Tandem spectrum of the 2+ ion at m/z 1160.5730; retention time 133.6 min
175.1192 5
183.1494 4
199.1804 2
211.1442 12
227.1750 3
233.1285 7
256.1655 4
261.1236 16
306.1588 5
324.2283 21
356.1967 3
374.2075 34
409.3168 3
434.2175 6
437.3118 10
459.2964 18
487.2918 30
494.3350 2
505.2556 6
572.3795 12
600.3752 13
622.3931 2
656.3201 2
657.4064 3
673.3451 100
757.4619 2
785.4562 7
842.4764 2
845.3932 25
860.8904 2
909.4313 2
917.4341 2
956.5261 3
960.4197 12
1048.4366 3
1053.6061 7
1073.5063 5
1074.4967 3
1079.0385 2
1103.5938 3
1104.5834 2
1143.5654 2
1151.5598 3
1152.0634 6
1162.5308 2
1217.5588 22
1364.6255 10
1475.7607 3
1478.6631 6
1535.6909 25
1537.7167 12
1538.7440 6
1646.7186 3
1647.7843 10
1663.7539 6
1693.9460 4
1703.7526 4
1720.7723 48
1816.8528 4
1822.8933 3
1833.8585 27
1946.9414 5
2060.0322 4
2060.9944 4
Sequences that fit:
  YPLIIGQGNFGSIDGDPAAQMR, probability 99%
Mods: none
Calculated monoisotopic mass: 2319.1318 Da
Mass error: -0.1 ppm
Bond coverage: 18 of 21
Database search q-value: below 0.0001
Source protein: Type 2 topoisomerase subunit A (gyrA, O67108)
Observed mass: 2319.131 Da
Order taken from the database: G11-S12, G15-D16, P17-A18
Fragment assignments:
175.1192  y1
183.1494  internal PL-CO
199.1804  internal LI-CO
211.1442  internal PL
227.1750  internal LI
233.1285  a2
261.1236  b2
306.1588  y2
324.2283  internal PLI
356.1967  b3-H2O
374.2075  b3
434.2175  y3
437.3118  internal PLII
459.2964  a4
487.2918  b4
494.3350  internal PLIIG
505.2556  y4
572.3795  a5
600.3752  b5
622.3931  internal PLIIGQ
656.3201  y6-NH3
673.3451  y6
757.4619  a7
785.4562  b7
842.4764  b8
845.3932  y8
860.8904  y17²⁺
917.4341  y18²⁺
956.5261  b9
960.4197  y9
1073.5063  y10
1079.0385  y21²⁺
1103.5938  b10
1151.5598  precursor-H2O²⁺
1152.0634  precursor-NH3²⁺
1217.5588  y12
1364.6255  y13
1475.7607  b14
1478.6631  y14
1535.6909  y15
1646.7186  y16-NH3
1663.7539  y16
1703.7526  y17-NH3
1720.7723  y17
1833.8585  y18
1946.9414  y19
2060.0322  y20

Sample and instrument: The analysed material came from Aquifex aeolicus. Recorded for this sample: strain: VF5; material: cells; medium: SME mineral medium with thiosulfate under H2/CO2; time: late exponential phase; extract: total protein extract (5% SDS), S-Trap digestion. The protein sample was treated with trypsin for digestion. Mass spectrometer: Q Exactive. Fragmentation method: HCD.